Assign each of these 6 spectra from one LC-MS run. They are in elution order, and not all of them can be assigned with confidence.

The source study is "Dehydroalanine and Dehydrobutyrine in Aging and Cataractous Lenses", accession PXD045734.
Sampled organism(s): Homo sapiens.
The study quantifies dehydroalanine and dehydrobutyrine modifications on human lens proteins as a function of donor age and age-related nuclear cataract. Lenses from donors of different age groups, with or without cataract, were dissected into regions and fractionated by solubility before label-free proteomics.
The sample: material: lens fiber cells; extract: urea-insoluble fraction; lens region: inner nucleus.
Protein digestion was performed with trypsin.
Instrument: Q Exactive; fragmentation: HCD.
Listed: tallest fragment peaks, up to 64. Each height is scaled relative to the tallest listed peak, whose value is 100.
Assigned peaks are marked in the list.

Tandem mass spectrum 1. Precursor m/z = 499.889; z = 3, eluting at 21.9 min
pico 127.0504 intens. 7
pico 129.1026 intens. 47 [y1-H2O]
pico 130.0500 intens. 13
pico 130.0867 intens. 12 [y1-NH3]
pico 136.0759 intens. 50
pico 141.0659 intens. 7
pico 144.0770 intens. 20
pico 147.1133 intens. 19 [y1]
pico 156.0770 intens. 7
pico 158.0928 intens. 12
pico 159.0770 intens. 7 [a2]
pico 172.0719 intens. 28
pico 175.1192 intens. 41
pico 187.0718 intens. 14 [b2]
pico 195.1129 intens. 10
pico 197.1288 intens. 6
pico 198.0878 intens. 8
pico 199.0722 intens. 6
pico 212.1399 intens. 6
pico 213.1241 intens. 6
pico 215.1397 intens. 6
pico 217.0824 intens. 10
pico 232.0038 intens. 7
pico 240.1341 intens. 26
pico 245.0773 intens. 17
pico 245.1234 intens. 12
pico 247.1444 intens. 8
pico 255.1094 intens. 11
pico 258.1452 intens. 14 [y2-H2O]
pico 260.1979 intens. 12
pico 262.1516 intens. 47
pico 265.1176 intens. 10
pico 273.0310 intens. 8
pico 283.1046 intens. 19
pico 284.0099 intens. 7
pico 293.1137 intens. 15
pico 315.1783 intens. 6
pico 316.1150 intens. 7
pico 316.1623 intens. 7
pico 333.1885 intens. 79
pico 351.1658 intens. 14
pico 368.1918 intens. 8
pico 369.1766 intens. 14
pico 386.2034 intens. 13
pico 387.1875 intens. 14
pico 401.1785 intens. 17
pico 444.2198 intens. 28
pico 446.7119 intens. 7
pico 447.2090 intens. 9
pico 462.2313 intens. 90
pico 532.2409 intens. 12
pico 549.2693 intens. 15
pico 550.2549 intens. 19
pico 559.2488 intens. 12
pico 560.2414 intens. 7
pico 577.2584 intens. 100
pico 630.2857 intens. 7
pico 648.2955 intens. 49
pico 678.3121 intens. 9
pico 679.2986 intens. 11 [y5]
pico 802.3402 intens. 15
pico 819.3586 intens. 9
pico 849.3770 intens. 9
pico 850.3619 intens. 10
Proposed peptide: DASSDTELDKC(+57.02)EK (prob. 0.25) / EQ(+0.98)LMGHSEWDHK (prob. 0.15)
Different peptides fit this precursor.

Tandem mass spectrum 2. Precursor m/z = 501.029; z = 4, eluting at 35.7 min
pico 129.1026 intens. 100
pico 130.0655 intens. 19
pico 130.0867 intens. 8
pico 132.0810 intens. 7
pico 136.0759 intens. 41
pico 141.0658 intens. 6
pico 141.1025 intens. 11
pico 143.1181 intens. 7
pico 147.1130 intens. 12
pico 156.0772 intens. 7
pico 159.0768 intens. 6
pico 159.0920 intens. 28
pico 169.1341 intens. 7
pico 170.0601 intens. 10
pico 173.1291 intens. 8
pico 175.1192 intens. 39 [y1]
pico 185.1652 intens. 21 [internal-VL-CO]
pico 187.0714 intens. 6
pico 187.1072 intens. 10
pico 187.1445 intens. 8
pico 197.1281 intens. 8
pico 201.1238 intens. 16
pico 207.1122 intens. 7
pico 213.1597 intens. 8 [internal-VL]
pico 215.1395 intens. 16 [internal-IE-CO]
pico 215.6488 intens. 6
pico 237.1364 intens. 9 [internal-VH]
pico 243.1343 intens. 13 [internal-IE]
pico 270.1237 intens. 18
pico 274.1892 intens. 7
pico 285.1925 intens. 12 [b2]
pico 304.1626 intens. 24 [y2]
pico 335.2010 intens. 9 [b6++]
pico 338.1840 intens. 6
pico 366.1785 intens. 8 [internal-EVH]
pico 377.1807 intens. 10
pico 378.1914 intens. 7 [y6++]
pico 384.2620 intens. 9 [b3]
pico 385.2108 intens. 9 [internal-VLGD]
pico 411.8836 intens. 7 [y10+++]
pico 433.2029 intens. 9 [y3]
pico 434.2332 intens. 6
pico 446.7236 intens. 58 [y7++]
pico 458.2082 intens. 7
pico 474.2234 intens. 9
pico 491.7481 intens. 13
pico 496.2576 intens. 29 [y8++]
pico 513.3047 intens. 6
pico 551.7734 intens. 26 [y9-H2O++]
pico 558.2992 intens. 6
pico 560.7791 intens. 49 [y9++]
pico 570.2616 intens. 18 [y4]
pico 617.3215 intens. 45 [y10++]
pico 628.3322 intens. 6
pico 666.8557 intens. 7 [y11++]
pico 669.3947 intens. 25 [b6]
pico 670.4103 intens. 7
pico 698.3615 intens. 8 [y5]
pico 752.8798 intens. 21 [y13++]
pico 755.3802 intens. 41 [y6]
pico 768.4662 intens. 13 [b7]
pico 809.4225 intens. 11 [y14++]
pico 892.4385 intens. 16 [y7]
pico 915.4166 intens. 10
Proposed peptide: VK(+57.02)VLGDVIEVHGKHEER (prob. 0.45) / (+57.02)-VKVLGDVIEVHGKHEER (prob. 0.25)
The peaks do not settle the modification site.

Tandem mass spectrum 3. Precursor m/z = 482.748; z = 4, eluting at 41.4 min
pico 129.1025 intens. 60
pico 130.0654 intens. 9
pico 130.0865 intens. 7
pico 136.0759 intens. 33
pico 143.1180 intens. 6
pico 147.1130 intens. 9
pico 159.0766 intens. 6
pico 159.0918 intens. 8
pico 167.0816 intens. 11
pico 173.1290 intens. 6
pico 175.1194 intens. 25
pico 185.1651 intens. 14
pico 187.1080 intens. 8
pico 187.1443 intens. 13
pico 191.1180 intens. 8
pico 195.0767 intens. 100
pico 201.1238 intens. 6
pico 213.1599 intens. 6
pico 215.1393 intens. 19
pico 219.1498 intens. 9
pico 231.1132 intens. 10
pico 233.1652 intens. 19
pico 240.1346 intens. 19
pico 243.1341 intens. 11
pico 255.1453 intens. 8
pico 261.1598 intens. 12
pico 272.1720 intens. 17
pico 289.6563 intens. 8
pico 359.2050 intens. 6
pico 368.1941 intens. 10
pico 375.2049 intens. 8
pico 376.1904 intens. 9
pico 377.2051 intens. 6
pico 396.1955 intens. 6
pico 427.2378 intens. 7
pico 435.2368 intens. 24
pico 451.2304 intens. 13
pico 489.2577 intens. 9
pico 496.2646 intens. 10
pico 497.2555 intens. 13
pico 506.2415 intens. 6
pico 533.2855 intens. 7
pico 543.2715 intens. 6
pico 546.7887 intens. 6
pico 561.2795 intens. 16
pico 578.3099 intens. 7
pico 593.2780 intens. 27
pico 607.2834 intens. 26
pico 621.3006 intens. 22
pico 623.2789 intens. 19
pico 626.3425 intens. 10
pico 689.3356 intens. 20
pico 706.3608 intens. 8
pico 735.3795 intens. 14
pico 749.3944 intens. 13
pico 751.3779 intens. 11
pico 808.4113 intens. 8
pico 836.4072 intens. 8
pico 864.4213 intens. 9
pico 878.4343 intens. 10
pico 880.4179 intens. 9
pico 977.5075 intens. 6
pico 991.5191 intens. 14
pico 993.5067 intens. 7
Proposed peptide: not identified

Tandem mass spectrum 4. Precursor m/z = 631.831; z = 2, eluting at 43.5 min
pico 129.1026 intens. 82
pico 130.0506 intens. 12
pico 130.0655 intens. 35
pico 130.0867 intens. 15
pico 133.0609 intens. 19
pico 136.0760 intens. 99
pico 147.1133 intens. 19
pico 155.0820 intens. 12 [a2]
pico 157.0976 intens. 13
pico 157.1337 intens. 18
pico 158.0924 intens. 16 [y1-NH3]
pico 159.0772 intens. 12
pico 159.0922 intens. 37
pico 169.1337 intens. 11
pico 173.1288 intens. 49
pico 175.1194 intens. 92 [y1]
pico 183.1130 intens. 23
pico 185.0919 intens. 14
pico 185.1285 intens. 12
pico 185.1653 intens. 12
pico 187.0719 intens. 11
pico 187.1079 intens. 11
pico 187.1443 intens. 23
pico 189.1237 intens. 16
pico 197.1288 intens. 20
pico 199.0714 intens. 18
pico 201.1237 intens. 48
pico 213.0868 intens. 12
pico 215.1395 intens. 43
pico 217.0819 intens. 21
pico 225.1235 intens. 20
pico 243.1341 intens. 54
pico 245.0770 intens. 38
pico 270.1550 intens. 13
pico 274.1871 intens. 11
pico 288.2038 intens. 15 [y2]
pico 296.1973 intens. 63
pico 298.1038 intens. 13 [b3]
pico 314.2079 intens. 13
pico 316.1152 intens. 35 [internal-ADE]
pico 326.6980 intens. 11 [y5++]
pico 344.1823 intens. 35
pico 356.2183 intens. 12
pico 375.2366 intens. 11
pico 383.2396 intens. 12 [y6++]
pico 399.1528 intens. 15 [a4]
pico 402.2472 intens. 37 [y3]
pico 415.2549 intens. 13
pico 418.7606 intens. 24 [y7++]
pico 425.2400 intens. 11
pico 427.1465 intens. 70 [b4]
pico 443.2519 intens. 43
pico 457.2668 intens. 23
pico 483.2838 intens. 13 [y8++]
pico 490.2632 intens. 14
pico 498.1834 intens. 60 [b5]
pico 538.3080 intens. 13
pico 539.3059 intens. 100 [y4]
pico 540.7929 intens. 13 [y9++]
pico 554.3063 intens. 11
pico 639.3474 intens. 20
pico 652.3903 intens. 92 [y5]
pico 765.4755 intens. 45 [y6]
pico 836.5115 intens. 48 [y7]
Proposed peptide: E(-18.01)ADEALLHNLR (prob. 0.70) / EADE(-18.01)ALLHNLR (prob. 0.10) / EAD(-18.01)EALLHNLR (prob. 0.05)
The peaks do not settle the modification site.

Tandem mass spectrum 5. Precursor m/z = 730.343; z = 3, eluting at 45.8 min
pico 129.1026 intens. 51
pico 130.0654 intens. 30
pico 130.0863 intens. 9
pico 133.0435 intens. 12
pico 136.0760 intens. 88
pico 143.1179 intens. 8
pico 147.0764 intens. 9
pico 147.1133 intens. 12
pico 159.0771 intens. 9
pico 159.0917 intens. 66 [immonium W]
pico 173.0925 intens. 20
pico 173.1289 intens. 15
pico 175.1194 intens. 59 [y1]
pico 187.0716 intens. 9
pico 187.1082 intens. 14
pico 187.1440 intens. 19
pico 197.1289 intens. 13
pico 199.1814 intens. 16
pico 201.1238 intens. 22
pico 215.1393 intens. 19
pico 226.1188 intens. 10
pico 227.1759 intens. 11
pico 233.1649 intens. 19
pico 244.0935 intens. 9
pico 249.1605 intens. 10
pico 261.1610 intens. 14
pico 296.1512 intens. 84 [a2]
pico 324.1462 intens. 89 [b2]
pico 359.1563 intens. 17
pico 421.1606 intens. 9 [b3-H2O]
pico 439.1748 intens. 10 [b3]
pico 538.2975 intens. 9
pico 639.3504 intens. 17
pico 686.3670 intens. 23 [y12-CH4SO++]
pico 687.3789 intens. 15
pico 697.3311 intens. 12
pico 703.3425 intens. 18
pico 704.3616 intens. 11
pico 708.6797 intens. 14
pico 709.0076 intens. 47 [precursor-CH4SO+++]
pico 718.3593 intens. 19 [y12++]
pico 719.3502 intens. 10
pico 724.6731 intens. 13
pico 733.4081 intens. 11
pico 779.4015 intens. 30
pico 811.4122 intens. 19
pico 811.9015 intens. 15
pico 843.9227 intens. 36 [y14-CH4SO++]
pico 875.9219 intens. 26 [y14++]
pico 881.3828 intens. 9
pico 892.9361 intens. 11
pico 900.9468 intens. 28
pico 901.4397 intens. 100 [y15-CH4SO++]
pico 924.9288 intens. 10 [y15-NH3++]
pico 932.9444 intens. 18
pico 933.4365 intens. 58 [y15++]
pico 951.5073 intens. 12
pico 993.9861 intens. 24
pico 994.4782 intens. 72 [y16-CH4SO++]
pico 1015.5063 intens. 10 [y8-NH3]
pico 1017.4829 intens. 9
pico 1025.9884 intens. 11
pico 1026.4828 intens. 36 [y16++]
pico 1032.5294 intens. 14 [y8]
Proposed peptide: HWN(+0.98)EWGAFQPQ(+0.98)M(+15.99)QSLRR (prob. 0.40) / HWN(+0.98)EWGAFQPQM(+15.99)Q(+0.98)SLRR (prob. 0.40) / HWN(+0.98)EWGAFQP(+15.99)Q(+0.98)MQSLRR (prob. 0.05)
The peaks do not settle the modification site.

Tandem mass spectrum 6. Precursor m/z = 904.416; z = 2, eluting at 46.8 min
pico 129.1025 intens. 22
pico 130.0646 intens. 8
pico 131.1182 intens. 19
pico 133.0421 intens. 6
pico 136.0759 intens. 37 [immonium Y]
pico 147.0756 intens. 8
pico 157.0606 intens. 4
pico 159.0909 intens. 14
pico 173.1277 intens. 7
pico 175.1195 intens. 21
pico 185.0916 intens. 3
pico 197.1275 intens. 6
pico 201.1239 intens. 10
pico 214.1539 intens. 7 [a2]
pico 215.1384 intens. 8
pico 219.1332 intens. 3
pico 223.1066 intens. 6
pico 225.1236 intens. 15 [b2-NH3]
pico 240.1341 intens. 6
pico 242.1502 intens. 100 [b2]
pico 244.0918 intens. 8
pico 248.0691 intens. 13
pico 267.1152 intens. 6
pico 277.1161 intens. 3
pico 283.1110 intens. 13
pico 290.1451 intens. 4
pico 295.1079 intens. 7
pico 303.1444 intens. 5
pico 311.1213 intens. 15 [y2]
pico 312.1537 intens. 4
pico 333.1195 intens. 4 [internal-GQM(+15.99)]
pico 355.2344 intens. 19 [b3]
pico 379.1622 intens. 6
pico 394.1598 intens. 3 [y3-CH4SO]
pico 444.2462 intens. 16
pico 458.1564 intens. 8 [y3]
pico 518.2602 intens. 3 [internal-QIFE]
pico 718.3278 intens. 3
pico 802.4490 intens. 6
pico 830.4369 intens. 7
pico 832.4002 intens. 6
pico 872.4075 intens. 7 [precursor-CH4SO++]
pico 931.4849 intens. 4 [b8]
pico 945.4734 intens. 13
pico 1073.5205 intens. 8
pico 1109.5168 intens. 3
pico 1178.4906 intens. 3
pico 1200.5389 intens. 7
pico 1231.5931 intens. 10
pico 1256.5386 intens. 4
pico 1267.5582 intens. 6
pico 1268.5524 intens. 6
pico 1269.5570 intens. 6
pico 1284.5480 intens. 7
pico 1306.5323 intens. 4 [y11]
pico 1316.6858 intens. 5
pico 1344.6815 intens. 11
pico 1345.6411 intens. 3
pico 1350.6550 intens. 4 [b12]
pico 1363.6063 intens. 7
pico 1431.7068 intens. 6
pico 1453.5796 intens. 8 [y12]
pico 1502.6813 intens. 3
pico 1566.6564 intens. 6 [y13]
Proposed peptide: IQIFEKGDFSGQM(+15.99)YE (prob. 0.75)